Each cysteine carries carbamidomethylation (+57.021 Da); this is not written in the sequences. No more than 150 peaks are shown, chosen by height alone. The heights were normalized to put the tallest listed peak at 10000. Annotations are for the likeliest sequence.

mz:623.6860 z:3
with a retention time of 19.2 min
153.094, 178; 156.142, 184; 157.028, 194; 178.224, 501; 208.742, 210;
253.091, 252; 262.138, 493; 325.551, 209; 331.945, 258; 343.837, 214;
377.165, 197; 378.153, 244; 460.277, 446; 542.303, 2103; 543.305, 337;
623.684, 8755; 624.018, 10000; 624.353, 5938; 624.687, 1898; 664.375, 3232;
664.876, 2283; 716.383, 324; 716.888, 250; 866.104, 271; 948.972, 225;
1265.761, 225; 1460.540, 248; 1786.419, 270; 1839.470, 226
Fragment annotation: b8(2+) 460.28; y5 542.30; y5+i 543.31; prec(3+) 623.68; prec(3+)+i 624.02; prec(3+)+2i 624.35; prec(3+)+3i 624.69; b12(2+) 664.38; b12(2+)+i 664.88; y13(2+) 716.38; y13(2+)+i 716.89
Proposed sequence: LAPRPVERPPVDPAAQR
Confidence: weak
Observed mass: 1868.036 Da

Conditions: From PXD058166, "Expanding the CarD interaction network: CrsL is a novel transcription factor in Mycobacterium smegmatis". The sample originates from Mycolicibacterium smegmatis. Sample details: material: cells; genotype: wild type (untagged); time: stationary phase (24 h); medium: Middlebrook 7H9 with 0.2% glycerol and 0.05% Tween 80; extract: anti-FLAG immunoprecipitation eluate. The peptides result from digestion with trypsin. Instrument: Orbitrap Fusion Lumos (fragmentation by HCD).